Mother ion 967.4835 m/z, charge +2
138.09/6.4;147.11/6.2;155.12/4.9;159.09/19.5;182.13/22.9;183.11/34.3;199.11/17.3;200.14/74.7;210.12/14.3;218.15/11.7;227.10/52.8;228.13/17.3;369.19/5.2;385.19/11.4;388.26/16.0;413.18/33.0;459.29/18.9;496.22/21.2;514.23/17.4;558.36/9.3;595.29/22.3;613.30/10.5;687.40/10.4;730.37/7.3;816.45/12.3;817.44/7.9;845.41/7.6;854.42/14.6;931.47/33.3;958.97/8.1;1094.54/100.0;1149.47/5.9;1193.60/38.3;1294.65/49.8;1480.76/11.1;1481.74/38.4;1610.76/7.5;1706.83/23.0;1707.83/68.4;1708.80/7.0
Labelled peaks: y1 = 147.11 | immonium W = 159.09 | int(PE-CO) = 199.11 | a2 = 200.14 | b2-H2O = 210.12 | y2 = 218.15 | int(PE) = 227.10 | b2 = 228.13 | y4 = 388.26 | int(PEW) = 413.18 | y5 = 459.29 | int(PEWT) = 514.23 | y6 = 558.36 | int(PEWTV) = 613.30 | y7 = 687.40 | y8 = 816.45 | y15-NH3^2+ = 845.41 | y9 = 931.47 | p-NH3^2+ = 958.97 | y10 = 1094.54 | y11 = 1193.60 | y12 = 1294.65 | y15 = 1706.83
Best match: QVPEWTVYDEEVAGLAK
Conf.: 0.99
PTMs: none
Chemical formula: C88H132N20O29
Monoisotopic mass: 1932.9469 Da
Matched intensity: 67%
Bonds covered: 12 of 16
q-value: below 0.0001
Order not shown by the fragments: Q1-V2, P3-W5, G14-L15

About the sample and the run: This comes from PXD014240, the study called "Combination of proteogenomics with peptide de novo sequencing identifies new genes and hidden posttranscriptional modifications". The sample derives from Sordaria macrospora. Recorded for this sample: strain: R19027 (wild type); genotype: wild type; genome: PRJNA391581; material: mycelium; time: 7 days; medium: BMM liquid medium; method: trypsin digestion, pH 8. Peptides were produced with trypsin as the protease.